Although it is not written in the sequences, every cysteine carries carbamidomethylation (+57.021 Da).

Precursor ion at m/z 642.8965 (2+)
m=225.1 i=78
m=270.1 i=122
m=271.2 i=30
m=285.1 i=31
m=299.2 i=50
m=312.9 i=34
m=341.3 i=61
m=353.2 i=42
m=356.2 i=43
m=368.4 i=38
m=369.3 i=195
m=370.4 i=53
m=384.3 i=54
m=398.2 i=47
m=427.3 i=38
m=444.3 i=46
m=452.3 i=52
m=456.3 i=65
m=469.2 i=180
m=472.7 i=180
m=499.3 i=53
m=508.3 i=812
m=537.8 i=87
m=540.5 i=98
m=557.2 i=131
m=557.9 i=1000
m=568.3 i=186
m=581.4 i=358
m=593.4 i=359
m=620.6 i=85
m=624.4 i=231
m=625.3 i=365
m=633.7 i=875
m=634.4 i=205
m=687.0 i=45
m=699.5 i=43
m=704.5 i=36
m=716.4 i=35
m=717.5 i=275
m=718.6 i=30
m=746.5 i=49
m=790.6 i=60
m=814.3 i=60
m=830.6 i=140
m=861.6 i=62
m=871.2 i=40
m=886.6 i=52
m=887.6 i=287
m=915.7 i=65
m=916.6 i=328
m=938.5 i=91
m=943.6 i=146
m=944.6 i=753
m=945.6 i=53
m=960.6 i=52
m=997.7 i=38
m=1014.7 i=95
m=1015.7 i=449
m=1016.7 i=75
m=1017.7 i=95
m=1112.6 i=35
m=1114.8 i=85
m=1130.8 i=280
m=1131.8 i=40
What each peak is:
y3 +TIK(+8.01): 369.3
y5 +PD: 581.4
y6 +K(+8.01): 717.5
y7 +I: 830.6
y8 +G: 887.6
y8²⁺: 444.3
y9 +G: 944.6
y9²⁺: 472.7
y10 +A: 1015.7
y10²⁺: 508.3
y11 +V: 1114.8
y11²⁺: 557.9
y12²⁺ +A: 593.4
b3 +VAV: 270.1
b4 +A: 341.3
b5 +G: 398.2
b7 +GI: 568.3
b8 +K(+8.01): 704.5
b10 +PD: 916.6
b11 +T: 1017.7
b12 +I: 1130.8
y6-H2O: 699.5
y10-H2O: 997.7
b12-H2O: 1112.6
a6: 427.3
prec-H2O²⁺: 633.7
y6 isotope: 718.6
y9 isotope: 945.6
y10 isotope: 1016.7
b12 isotope: 1131.8
Suggested sequence: VAVAGGIK(+8.01)PDTIK(+8.01)
Confidence in the match: 99%
Formula: C45[13C]12H101N11[15N]4O17
Theoretical neutral mass: 1283.7784 Da
Explained intensity: 72%
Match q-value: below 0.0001
Observed mass: 1283.778 Da
Order not shown by the fragments: P9-D10

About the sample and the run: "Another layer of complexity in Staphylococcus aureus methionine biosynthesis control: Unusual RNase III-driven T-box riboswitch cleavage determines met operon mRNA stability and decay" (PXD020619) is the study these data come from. Species: Staphylococcus aureus subsp. aureus str. Newman. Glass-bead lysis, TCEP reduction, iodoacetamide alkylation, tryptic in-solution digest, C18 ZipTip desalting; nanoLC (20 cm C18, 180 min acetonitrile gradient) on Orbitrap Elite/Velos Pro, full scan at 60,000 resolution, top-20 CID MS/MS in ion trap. The sample: strain: Newman; material: cells; medium: chemically defined medium without methionine; treatment: methionine addition after methionine deprivation; dose: 10 mM methionine. Proteolytic enzyme: trypsin. Expect fragment mass errors of up to 0.5 m/z.